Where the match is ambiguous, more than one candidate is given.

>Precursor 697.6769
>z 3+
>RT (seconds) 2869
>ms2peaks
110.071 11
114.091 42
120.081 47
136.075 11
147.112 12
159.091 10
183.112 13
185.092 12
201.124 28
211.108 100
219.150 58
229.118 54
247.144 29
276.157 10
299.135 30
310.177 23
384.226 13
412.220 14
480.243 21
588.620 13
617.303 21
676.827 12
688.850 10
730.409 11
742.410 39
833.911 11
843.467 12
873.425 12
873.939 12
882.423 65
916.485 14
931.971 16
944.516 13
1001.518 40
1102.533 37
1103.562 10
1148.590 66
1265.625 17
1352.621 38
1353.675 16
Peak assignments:
mz,ion
147.11,y1 +K
276.16,y2 +E
480.24,y4 +GF
617.30,y5 +H
916.49,y7 +WL
1102.53,y9 +GE
1352.62,y11 +SY
676.83,y11(2+)
833.91,y14(2+) +SNL
882.42,y15(2+) +P
588.62,y15(3+)
931.97,y16(2+) +V
229.12,b2 +[Acetyl]-VS
873.43,y15-H2O(2+)
211.11,b2-H2O
310.18,b3-H2O
114.09,a1
201.12,a2
185.09,internal-PS
299.14,internal-PSN
412.22,internal-PSNL
110.07,immonium H
120.08,immonium F
136.08,immonium Y
159.09,immonium W
Call: [Acetyl]-VSVPSNLSYGEWLHGFEK (very strong)
Mods: acetylation on the N-terminus | Molecular formula: C97H139N23O29 | Calculated mass: 2090.0109 Da | Error: -1.0 ppm | Species: Homo sapiens | Neutral mass: 2090.009 Da

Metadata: In terms of species, the sample is from Homo sapiens. Digestion of the proteins employed trypsin. The technique used to fragment the peptides was HCD.